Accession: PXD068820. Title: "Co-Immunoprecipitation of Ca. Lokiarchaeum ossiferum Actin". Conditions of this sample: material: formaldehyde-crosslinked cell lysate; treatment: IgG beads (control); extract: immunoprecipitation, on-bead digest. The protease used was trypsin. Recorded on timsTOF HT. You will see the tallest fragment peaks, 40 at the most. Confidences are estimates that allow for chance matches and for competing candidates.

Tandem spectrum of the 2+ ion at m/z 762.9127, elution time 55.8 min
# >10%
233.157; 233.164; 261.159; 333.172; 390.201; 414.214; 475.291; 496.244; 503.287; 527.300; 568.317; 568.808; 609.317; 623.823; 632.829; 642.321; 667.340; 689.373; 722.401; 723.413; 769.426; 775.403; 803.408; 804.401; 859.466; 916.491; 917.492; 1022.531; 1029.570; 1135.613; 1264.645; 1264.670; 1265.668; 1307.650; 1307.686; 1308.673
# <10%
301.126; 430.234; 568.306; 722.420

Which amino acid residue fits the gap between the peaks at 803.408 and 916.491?
The distance between the peaks is 113.083, which fits the residue mass of leucine or isoleucine (L/I), 113.084.

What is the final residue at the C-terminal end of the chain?
Lysine [K].

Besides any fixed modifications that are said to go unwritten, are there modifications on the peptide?
None.

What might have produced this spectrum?
FLEIYHLIYDAK
Posterior probability: 0.99

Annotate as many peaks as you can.
233.164 [a2]; 261.159 [b2]; 301.126 [int. YH]; 333.172 [y3]; 390.201 [b3]; 414.214 [int. IYH]; 430.234 [y7^2]; 475.291 [a4]; 496.244 [y4]; 503.287 [b4]; 527.300 [int. IYHL]; 568.306 [y9^2]; 609.317 [y5]; 623.823 [y10-18^2]; 632.829 [y10^2]; 689.373 [y11^2]; 722.401 [y6]; 803.408 [b6]; 859.466 [y7]; 916.491 [b7]; 917.492 [b7 isotope]; 1022.531 [y8]; 1029.570 [b8]; 1135.613 [y9]; 1264.645 [y10]; 1307.650 [b10]

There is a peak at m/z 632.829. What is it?
m/z 632.829 is assigned as y10^2, that is, the last 10 residues (EIYHLIYDAK), charge 2+.